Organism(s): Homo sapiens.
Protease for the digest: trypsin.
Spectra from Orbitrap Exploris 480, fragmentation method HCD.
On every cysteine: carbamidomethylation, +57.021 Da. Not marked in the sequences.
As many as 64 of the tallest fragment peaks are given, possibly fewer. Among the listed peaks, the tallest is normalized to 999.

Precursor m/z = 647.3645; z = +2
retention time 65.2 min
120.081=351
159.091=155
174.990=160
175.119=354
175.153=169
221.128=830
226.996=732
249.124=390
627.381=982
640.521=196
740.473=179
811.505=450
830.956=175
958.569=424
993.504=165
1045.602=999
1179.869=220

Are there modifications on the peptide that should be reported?
No.

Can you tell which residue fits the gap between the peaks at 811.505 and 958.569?
The match is phenylalanine (F): gap 147.064, residue mass 147.068.

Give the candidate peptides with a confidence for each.
TFSFAIPLIER
Est. probability: 0.99

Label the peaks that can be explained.
* 120.081 = immonium F
* 175.119 = y1
* 221.128 = a2
* 249.124 = b2
* 627.381 = y5
* 740.473 = y6
* 811.505 = y7
* 958.569 = y8
* 1045.602 = y9

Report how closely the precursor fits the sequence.
Error in ppm: +1.2 (calculated m/z 647.3637).

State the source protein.
ATP-dependent RNA helicase DDX50 (DDX50, Q9BQ39), residues 188 to 198.

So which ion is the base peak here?
The peak at m/z 1045.602 is the ion y9, which here means the last 9 residues (SFAIPLIER), charge 1+.